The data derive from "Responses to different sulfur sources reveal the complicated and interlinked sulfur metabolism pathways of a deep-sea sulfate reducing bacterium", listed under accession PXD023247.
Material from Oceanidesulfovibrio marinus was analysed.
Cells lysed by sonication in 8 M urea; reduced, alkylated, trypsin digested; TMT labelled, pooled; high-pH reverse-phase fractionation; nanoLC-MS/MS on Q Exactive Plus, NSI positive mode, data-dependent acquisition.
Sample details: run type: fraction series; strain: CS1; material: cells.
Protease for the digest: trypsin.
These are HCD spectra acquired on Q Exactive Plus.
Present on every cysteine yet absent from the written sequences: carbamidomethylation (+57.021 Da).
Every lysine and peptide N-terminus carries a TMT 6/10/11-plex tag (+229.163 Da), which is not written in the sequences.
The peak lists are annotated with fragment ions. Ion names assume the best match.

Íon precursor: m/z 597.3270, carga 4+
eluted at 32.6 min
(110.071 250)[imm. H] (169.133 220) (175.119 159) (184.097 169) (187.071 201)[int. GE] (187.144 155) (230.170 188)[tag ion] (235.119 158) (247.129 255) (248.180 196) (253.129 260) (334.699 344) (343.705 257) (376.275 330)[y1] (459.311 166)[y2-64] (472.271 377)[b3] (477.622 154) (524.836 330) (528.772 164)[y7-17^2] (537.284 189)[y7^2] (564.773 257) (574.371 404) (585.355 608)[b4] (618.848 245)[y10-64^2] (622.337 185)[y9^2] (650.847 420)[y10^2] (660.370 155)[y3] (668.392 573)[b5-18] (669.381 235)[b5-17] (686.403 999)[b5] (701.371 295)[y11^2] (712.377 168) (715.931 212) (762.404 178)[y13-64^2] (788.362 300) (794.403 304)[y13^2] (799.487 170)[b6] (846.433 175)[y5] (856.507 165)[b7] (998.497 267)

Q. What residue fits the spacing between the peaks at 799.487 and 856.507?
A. A gap of 57.020 fits glycine (G), residue mass 57.021.

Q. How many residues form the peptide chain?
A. 19 residues long.

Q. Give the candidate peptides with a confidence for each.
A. NAGLTIGETGGIQVDAHM[+15.9949]K
Confidence in the match: very strong

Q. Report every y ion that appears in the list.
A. y1, y3, y5, y7, y9, y10, y11 and y13.